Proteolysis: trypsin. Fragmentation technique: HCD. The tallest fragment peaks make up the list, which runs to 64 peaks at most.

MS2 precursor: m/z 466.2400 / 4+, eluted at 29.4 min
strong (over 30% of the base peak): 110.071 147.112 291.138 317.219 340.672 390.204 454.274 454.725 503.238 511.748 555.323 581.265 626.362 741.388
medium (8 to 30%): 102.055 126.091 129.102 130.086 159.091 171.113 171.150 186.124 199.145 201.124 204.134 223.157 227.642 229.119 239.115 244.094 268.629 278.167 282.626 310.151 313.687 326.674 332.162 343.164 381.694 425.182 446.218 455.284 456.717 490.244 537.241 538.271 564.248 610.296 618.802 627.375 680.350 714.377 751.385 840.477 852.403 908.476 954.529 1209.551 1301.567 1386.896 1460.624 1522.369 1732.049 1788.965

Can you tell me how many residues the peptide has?
The peptide has 17 residues.

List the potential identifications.
- (+42.01)-KDGTHVVENVDATHIGK: confident, 99%

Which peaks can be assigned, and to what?
- y1, 147.11
- y2, 204.13
- y3, 317.22
- y4, 454.27
- y4^2, 227.64
- y5, 555.32
- y5^2, 278.17
- y6, 626.36
- y6^2, 313.69
- y7, 741.39
- b1, 171.11
- b3, 343.16
- b5, 581.27
- b5^2, 291.14
- b6^2, 340.67
- b7^2, 390.20
- b8^2, 454.73
- b9^2, 511.75
- b11^2, 618.80
- y1-H2O, 129.10
- y1-NH3, 130.09
- y2-H2O, 186.12
- y14-H2O^2, 751.39
- b5-NH3, 564.25
- b5-NH3^2, 282.63
- b6-NH3^2, 332.16
- b7-NH3^2, 381.69
- b8-NH3^2, 446.22
- b9-NH3^2, 503.24
- internal-VV-CO, 171.15
- internal-VV, 199.15
- internal-VE-CO, 201.12
- internal-VE, 229.12
- internal-TH, 239.12
- internal-EN, 244.09
- internal-ATH, 310.15
- Imm-E, 102.06
- Imm-H, 110.07

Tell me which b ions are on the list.
b1, b3, b5, b6, b7, b8, b9 and b11.